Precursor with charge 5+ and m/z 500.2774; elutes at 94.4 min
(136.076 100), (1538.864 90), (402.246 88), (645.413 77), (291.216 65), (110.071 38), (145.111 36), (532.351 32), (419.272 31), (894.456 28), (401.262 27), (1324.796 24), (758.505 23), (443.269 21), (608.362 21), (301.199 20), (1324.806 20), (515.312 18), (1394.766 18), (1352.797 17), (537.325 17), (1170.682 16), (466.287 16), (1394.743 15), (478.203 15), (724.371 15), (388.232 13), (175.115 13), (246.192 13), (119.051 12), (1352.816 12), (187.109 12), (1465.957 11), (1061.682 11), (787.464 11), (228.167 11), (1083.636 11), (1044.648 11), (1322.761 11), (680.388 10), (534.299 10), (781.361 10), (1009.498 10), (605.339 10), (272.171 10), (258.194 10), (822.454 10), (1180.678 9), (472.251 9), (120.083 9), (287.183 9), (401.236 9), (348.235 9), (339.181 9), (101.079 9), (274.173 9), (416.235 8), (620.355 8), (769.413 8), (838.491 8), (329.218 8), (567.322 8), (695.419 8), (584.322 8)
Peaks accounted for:
291.216 → y1+ +K(itraq4)
419.272 → y2+ +Q
532.351 → y3+ +L
695.419 → y4+ +Y
258.194 → b1+ +(itraq4)-I
645.413 → b3+ +K(itraq4)D
758.505 → b4+ +L
1061.682 → b6+ +FR
1352.797 → b9+ +PGH
1538.864 → b11+ +AD
401.262 → y2-H2O+
402.246 → y2-NH3+
1044.648 → b6-NH3+
1324.806 → a9+
388.232 → internal K(itraq4)D
478.203 → internal PGHAD
110.071 → imm(H)
120.083 → imm(F)
136.076 → imm(Y)
145.111 → whole tag
Sequences that fit:
1) (itraq4)-IK(itraq4)DLFRPGHADYTYLQK(itraq4)	secure, 99%
Mods: an iTRAQ 4-plex tag on the N-terminus, an iTRAQ 4-plex tag on K2 and an iTRAQ 4-plex tag on K17
Molecular formula: C108[13C]9H181N28[15N]3O29
Calculated monoisotopic mass: 2496.3854 Da
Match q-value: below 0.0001
From protein: Chorismate synthase (aroC, B5EJT1)
Measured neutral mass: 2496.351 Da

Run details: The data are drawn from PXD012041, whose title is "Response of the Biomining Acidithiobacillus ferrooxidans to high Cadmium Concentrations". The sample derives from Acidithiobacillus ferrooxidans ATCC 53993. Conditions of this sample: strain: ATCC 53993; material: cells; itraq mix: control (114), adapted to 100 mM CdSO4 (115), 60 min shock in 75 mM CdSO4 (116). Digested with trypsin. Spectra were acquired on TripleTOF 5600.